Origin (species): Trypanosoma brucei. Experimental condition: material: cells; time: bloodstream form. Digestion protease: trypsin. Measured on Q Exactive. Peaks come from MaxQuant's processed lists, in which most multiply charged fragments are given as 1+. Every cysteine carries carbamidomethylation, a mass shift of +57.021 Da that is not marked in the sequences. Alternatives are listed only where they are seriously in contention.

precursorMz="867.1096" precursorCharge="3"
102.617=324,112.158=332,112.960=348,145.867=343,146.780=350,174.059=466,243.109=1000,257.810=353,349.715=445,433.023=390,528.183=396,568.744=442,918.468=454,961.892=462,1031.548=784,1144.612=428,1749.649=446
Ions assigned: b1 = 174.059, b4-NH3 = 528.183, y8 = 918.468, y9 = 1031.548, y10 = 1144.612
Possible sequences:
1. (+42.01)-MNQEQLNQLVTNLLSADNEVRK (possible, 60%)
2. none of these (possible, 40%)